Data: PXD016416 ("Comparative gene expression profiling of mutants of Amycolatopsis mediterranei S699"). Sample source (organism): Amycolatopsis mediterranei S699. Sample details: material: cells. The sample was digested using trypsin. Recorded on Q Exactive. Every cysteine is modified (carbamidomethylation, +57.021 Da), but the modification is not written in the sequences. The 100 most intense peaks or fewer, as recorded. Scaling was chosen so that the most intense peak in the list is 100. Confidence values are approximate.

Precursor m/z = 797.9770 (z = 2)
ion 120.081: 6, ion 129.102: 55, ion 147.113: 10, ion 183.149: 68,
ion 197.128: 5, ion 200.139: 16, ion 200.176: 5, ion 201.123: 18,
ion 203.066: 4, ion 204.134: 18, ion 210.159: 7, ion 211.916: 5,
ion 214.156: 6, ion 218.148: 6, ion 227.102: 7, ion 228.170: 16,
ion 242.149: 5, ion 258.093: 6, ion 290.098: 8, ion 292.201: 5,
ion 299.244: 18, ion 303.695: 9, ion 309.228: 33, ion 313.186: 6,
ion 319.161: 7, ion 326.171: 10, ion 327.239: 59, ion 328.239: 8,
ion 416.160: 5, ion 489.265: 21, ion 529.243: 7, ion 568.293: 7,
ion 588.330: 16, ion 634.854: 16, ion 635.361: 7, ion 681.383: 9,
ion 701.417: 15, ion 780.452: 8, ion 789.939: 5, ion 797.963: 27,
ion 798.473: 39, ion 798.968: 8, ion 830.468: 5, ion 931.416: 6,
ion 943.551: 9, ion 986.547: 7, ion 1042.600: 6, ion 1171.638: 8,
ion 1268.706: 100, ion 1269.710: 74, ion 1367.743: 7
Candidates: {"KVVPEVLELVGLDGK": "near certain, 99%"}
Precursor mass error: +3.3 ppm; Share of listed intensity explained: 65%; Backbone bonds with an ion: 12 of 14; Source protein: Cell division ATP-binding protein FtsE (ftsE, A0A9R0NSD5); Residues whose order the peaks leave open: K1-V2, G11-L12
Assignments:
y1-18: 129.102
y1: 147.113
internal VP: 197.128
a2: 200.176
y2: 204.134
b2-18: 210.159
internal PE: 227.102
b2: 228.170
a3: 299.244
b3-18: 309.228
y3: 319.161
internal VPE: 326.171
b3: 327.239
y5: 489.265
internal PEVLE: 568.293
y6: 588.330
y12^2: 634.854
y12^2 iso1: 635.361
internal PEVLEL: 681.383
y7: 701.417
y8: 830.468
y9: 943.551
y10: 1042.600
y11: 1171.638
y12: 1268.706
y12 iso1: 1269.710